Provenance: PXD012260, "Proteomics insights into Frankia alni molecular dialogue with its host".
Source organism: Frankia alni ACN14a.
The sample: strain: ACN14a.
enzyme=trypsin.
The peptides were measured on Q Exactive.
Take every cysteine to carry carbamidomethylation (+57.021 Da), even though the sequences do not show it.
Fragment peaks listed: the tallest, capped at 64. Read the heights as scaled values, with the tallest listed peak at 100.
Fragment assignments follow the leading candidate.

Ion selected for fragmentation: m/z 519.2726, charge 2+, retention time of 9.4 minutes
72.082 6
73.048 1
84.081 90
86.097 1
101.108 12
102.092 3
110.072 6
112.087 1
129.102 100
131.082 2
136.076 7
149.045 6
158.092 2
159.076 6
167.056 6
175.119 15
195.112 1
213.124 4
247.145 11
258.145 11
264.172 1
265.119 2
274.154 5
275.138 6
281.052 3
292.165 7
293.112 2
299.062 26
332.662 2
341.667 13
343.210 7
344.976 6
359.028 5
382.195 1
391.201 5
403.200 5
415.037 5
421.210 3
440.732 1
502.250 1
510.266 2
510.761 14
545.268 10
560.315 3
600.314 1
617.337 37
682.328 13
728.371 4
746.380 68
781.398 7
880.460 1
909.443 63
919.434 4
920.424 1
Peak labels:
175.119,y1 +R
560.315,y5
617.337,y6 +G
746.380,y7 +E
909.443,y8 +Y
292.165,b2 +KY
421.210,b3 +E
158.092,y1-NH3
600.314,y6-NH3
728.371,y7-H2O
274.154,b2-H2O
275.138,b2-NH3
403.200,b3-H2O
101.108,a1
264.172,a2
510.266,precursor-H2O^2
510.761,precursor-NH3^2
265.119,internal YE-CO
293.112,internal YE
84.081,imm. K-NH3
86.097,imm. L/I
112.087,imm. R-NH3
136.076,imm. Y
Matches: {"KYEGGQSIR": "secure, 99%"}
Formula: C44H72N14O15
Calculated monoisotopic mass: 1036.5302 Da
Mass error: +0.5 ppm
Bonds covered: 5 of 8
Protein match: Transcriptional regulator (FRAAL4541, Q0RH50)
Residues: 25-33
Taxon: Frankia alni
Precursor neutral mass: 1036.531 Da
Order not shown by the fragments: G5-I8
Likely also present: SAVVHSDAPR, 2+, precursor 519.77. Ions: b2 159.076, b3 258.145, y3 343.210, y5 545.268, y6 682.328, y7 781.398, y8 880.460